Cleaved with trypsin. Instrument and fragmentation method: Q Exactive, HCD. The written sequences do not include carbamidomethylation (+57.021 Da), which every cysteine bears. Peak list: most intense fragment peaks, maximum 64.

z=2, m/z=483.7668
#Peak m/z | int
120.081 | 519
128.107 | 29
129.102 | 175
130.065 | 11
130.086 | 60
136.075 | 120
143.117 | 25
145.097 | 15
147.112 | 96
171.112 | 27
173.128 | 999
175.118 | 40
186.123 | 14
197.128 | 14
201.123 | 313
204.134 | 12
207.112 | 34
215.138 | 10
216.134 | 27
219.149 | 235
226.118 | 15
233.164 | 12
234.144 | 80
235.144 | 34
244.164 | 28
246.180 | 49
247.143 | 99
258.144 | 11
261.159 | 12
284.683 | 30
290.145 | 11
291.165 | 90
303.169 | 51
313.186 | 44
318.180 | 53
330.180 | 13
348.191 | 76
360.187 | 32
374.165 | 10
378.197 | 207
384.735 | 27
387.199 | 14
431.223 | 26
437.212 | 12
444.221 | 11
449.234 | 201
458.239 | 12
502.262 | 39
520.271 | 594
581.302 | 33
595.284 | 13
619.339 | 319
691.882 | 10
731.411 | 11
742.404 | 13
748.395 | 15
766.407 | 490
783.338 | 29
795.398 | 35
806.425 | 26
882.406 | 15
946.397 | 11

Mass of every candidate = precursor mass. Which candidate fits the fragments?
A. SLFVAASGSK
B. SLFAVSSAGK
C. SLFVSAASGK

It's A: SLFVAASGSK.

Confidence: 0.99
Fragment assignments:
- 173.128: a2
- 520.271: y6
- 120.081: F immonium
- 766.407: y8
- 619.339: y7
- 201.123: b2
- 219.149: internal FV-CO
- 378.197: y4
- 449.234: y5
- 129.102: y1-H2O
- 247.143: internal FV
- 147.112: y1
- 291.165: y3
- 234.144: y2
- 348.191: b3
- 130.086: y1-NH3
- 318.180: internal FVA
- 502.262: y6-H2O
- 360.187: y4-H2O
- 171.112: internal VA
- 216.134: y2-H2O
- 431.223: y5-H2O
- 143.117: internal VA-CO
- 748.395: y8-H2O
- 330.180: b3-H2O
- 261.159: internal LF
- 233.164: internal LF-CO